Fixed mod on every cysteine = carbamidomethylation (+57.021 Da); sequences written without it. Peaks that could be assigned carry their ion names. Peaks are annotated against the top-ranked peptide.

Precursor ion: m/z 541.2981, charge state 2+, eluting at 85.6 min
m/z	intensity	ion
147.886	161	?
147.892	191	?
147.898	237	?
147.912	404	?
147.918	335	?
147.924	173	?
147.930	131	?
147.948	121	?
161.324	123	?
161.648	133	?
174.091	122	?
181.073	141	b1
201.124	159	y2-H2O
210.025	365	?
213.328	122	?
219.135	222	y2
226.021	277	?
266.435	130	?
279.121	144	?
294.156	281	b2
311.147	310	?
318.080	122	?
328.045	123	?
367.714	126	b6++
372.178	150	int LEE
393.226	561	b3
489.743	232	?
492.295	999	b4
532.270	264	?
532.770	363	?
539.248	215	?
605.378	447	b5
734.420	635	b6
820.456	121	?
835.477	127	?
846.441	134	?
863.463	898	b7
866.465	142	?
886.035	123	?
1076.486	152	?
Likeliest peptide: (carb)-HLVVLEEVT [probable]
Modified residues: carbamylation on the N-terminus | Chemical formula: C48H80N12O16 | Theoretical neutral mass: 1080.5815 Da | Precursor error: +0.1 ppm | Intensity explained: 45% | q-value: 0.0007 | Protein match: Large ribosomal subunit protein uL30 (rpmD, Q3ZZQ6) | Position in protein: 52-60 | Taxon: Dehalococcoides mccartyi

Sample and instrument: The biological material was derived from Dehalococcoides mccartyi CBDB1. Urea lysis with freeze/thaw and sonication, DTT/IAA, trypsin digestion, C18 desalting; acetyl-lysine peptides enriched with PTMScan antibody beads; nanoLC C18 100 min gradient, Orbitrap Fusion or Q Exactive HF, HCD data-dependent acquisition. Conditions of this sample: strain: CBDB1; material: cells; medium: carbonate-buffered synthetic medium with acetate, hydrogen and 1,2,3-trichlorobenzene. Protease: trypsin.